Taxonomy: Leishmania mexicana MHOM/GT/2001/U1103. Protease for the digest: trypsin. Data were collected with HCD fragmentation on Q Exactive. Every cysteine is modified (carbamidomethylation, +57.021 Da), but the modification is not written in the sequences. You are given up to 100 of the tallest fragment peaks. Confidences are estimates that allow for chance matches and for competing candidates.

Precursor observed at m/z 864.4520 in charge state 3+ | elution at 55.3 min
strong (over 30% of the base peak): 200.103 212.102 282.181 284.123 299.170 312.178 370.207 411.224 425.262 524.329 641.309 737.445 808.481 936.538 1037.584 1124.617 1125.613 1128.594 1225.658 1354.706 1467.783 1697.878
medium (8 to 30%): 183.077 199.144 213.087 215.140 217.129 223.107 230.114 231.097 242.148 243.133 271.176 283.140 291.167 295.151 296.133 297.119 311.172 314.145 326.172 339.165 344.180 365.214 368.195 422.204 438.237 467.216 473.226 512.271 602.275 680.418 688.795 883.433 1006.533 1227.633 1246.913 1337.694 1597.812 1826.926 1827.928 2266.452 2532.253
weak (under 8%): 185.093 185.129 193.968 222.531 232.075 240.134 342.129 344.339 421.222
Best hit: GLQANPALETELETSTQAGGVVIHR
Estimated confidence: confident
Next best: none found
Mods: none | Molecular formula: C110H183N33O39 | Precursor error: -0.4 ppm | Matched intensity: 75% | Bond coverage: 16 of 24 | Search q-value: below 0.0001 | Source protein: Uncharacterized protein (LMXM_24_1950, E9AX41) | Organism: Leishmania mexicana | Neutral mass: 2590.334 Da | Order not fixed by the main ion series: G1-Q3, N5-L8, T10-E11, G20-V21, H24-R25
Matched peaks: 737.445 -> y7, 808.481 -> y8, 1354.706 -> y13, 1225.658 -> y12, 299.170 -> b3, 1125.613 -> y11 isotope, 1124.617 -> y11, 425.262 -> y3, 312.178 -> y2, 1037.584 -> y10, 411.224 -> internal PALE, 524.329 -> y4, 1467.783 -> y14, 1697.878 -> y16, 282.181 -> internal PAL, 936.538 -> y9, 641.309 -> internal PALETE, 200.103 -> internal QA, 370.207 -> b4, 212.102 -> internal NP, 512.271 -> internal PALET, 344.180 -> internal LET, 283.140 -> internal ANP, 1337.694 -> y13-NH3, 243.133 -> internal LE, 1827.928 -> y17 isotope, 326.172 -> internal LET-H2O, 213.087 -> internal ET-H2O, 242.148 -> internal LQ, 199.144 -> internal VV, 1826.926 -> y17, 230.114 -> internal TQ, 473.226 -> internal LETE, 231.097 -> internal ET, 295.151 -> y2-NH3, 680.418 -> y6, 314.145 -> internal QAN, 215.140 -> internal LE-CO, 271.176 -> a3, 185.129 -> internal AL